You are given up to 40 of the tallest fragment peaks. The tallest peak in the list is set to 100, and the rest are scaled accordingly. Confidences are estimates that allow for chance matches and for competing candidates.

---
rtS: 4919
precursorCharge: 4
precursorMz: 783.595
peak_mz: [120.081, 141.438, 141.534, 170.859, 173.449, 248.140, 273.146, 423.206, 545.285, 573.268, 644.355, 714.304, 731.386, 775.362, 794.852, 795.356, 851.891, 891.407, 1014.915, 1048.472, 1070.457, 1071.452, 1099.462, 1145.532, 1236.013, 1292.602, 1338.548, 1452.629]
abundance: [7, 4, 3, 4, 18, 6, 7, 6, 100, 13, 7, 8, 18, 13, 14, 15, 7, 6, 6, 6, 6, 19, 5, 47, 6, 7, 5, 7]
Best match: LGFC(cam)QHHDDEVLHLYC(cam)DTC(cam)SVPIC(cam)R
Confidence in the match: 0.90
Alternative assignments: none found
Calculated mass: 3130.3518 Da
Matched intensity: 52%
Bond coverage: 7 of 24
Organism: Homo sapiens
Interpreted peaks: y4 (545.285); y4²⁺ (273.146); y5 (644.355); y6 (731.386); y7 (891.407); b11 (1338.548); b13²⁺ (794.852); b17²⁺ (1070.457); b20-NH3²⁺ (1236.013); immonium F (120.081); b13²⁺ 13C (795.356)

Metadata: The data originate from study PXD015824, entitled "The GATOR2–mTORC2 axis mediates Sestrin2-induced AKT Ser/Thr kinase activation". The sample was obtained from Homo sapiens. Sample conditions: strain: HepG2; material: cell lysate; extract: anti-Flag pull-down; time: 24 h after adenovirus. The proteins had been digested by trypsin. MS/MS on Orbitrap Fusion, fragmentation by HCD.